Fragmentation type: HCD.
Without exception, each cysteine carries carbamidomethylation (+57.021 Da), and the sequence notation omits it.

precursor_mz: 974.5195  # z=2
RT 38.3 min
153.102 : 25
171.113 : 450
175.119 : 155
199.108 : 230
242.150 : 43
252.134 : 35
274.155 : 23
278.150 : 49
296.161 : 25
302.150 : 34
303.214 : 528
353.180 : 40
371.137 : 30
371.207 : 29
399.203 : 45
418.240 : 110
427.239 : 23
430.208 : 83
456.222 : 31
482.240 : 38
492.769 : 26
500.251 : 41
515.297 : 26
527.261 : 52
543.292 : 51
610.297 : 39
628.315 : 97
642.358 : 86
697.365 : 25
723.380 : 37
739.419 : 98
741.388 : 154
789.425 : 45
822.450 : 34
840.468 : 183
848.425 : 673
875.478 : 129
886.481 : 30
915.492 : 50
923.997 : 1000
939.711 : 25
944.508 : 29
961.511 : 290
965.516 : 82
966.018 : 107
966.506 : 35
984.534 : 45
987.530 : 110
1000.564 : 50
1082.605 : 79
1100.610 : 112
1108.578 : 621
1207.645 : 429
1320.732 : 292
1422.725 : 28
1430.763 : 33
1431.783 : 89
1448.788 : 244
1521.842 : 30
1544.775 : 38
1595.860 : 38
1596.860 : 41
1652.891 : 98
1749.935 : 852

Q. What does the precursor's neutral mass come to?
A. 1947.024 Da, from (m/z − 1.00728) × 2.

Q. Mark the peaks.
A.
171.11  a2
175.12  y1
199.11  b2
242.15  internal QL
252.13  internal PPG
278.15  b3-H2O
296.16  b3
302.15  internal PGF
303.21  y2
353.18  b4
399.20  internal PPGF
418.24  y3
430.21  internal PGFQ
482.24  b5-H2O
500.25  b5
527.26  internal PPGFQ
543.29  internal PGFQL
610.30  b6-H2O
628.32  b6
642.36  internal PGFQLV
723.38  b7-H2O
741.39  b7
789.43  y13-H2O++
822.45  b8-H2O
840.47  b8
848.43  y7
875.48  y15++
915.49  y16-NH3++
924.00  y16++
961.51  y8
965.52  p-H2O++
966.02  p-H2O++ isotope
987.53  b9
1082.61  b10-H2O
1100.61  b10
1108.58  y9
1207.65  y10
1320.73  y11
1448.79  y12
1595.86  y13
1596.86  y13 isotope
1652.89  y14
1749.94  y15

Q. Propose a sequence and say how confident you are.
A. TPPGFQLVFLPFADDKR (prob. 0.99)

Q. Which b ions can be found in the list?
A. b2, b3, b4, b5, b6, b7, b8, b9 and b10.